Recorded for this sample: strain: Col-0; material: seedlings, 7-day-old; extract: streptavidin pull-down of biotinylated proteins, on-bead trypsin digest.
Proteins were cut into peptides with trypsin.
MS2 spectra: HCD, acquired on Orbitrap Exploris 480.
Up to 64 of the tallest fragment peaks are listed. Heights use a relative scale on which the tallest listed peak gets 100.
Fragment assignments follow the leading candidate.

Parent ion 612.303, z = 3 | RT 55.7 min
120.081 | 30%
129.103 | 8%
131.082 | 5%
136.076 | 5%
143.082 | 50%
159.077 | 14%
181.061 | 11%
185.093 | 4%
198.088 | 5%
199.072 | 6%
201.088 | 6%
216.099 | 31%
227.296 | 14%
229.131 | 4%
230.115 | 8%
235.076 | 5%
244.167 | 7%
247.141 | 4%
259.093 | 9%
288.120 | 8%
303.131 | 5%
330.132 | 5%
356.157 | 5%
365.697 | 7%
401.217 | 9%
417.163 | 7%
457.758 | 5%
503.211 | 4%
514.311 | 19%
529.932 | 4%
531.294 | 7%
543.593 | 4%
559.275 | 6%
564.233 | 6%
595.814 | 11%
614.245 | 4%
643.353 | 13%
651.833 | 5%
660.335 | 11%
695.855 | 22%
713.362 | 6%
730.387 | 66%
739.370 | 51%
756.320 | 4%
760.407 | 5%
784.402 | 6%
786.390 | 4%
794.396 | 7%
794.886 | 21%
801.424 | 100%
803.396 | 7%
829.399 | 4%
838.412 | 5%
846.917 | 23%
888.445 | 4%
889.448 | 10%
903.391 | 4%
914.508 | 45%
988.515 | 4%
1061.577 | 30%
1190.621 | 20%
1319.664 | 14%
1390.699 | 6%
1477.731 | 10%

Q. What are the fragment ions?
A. {"244.167": "y2 +PK", "514.311": "y4 +NR", "643.353": "y5 +E", "730.387": "y6 +S", "365.697": "y6^2", "801.424": "y7 +A", "401.217": "y7^2", "914.508": "y8 +L", "457.758": "y8^2", "1061.577": "y9 +F", "531.294": "y9^2", "1190.621": "y10 +E", "595.814": "y10^2", "1319.664": "y11 +E", "660.335": "y11^2", "1390.699": "y12 +A", "695.855": "y12^2", "1477.731": "y13 +S", "739.370": "y13^2", "803.396": "y14^2 +Q", "846.917": "y15^2 +S", "143.082": "b2 +AA", "230.115": "b3 +S", "129.103": "y1-H2O", "713.362": "y6-NH3", "784.402": "y7-NH3", "794.396": "y14-H2O^2", "794.886": "y14-NH3^2", "756.320": "b8-H2O", "903.391": "b9-H2O", "131.082": "int AS-CO", "159.077": "int AS", "198.088": "int SQ-H2O", "201.088": "int AE", "216.099": "int SQ", "259.093": "int EE", "288.120": "int SAE", "303.131": "int SQS", "330.132": "int AEE", "417.163": "int SAEE", "120.081": "imm F"}

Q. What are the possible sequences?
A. AASQSAEEFLASENRPK (confident)

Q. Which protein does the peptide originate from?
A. Villin-2 (VLN2, O81644), residues 303 to 319 (shared; other genes: 3).